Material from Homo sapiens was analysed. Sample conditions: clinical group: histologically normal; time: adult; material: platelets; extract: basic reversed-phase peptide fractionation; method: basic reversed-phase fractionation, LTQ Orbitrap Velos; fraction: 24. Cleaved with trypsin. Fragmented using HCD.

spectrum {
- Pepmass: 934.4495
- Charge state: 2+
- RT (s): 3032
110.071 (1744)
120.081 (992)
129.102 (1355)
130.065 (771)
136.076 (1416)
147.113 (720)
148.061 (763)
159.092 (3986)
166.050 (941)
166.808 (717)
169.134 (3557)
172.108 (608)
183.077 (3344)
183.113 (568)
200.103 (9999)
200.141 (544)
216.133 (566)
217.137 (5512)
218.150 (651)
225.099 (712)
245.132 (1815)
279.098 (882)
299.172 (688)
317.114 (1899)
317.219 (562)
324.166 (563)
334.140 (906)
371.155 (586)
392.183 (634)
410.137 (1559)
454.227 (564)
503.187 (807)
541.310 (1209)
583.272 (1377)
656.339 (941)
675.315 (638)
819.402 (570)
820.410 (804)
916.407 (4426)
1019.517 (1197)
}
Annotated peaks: {"200.103": "b(2)", "183.077": "b(2)-17", "110.071": "imm H", "136.076": "imm Y", "129.102": "y(1)-18", "541.310": "y(5)", "1019.517": "y(9)", "120.081": "imm F", "656.339": "y(6)", "503.187": "internal YDSH", "820.410": "y(7) 13C", "147.113": "y(1)", "299.172": "b(3)", "218.150": "y(2)", "392.183": "internal LYD", "172.108": "a(2)", "819.402": "y(7)", "324.166": "internal SHV", "317.219": "y(3)", "200.141": "y(2)-18"}
Possible identities:
* AQVDSSFLSLYDSHVAK with an M+1 precursor	0.90
Mods: none; Elemental formula: C83H127N21O28; Calculated mass: 1865.9159 Da; Matched intensity: 47%; Protein: Armadillo repeat-containing protein 10 (ARMC10, Q8N2F6); Residues: 258-274; Organism: Homo sapiens; Neutral mass: 1866.884 Da (M+1 peak); Stretches of unproven order: A1-Q2, D4-L8, S9-L10, S13-H14